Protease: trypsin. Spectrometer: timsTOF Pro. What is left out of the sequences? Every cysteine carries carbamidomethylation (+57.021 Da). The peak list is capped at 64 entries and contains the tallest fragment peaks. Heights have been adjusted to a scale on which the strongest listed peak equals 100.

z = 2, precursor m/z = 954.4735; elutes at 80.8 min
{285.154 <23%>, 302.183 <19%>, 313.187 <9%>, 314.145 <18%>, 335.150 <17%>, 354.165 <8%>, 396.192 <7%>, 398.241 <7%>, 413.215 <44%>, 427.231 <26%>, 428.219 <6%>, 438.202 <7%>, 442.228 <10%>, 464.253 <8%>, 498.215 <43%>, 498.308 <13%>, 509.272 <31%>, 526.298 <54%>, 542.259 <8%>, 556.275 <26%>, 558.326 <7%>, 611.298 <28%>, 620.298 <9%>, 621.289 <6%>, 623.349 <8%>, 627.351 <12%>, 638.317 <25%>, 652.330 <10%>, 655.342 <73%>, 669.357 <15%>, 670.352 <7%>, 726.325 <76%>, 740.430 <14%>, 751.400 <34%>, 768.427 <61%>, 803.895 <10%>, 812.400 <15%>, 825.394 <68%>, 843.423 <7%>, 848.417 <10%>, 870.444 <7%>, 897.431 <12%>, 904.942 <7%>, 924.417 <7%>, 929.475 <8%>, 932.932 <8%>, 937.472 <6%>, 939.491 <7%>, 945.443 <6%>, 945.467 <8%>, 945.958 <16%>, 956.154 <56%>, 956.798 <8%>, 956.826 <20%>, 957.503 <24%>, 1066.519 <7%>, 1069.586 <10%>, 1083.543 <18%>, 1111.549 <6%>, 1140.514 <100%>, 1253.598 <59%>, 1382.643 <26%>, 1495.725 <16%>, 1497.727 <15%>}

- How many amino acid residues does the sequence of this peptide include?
  15 residues.

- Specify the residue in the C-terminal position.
  R = arginine.

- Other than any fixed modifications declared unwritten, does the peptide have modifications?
  No, nothing to report.

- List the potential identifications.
  VNAQLELWEVDLYCR
Confidence: 99%

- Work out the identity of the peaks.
  285.15 b3 | 313.19 int. AQL | 314.15 int. NAQ | 335.15 y2 | 396.19 b4-NH3 | 413.22 b4 | 427.23 int. NAQL | 442.23 int. AQLE | 498.22 y3 | 498.31 a5 | 509.27 b5-NH3 | 526.30 b5 | 611.30 y4 | 627.35 a6 | 638.32 b6-NH3 | 655.34 b6 | 726.33 y5 | 740.43 a7 | 751.40 b7-NH3 | 768.43 b7 | 812.40 y12++ | 825.39 y6 | 904.94 y14++ | 937.47 b8-NH3 | 945.47 precursor-H2O++ | 945.96 precursor-NH3++ | 1066.52 b9-NH3 | 1083.54 b9 | 1140.51 y8 | 1253.60 y9 | 1382.64 y10 | 1495.73 y11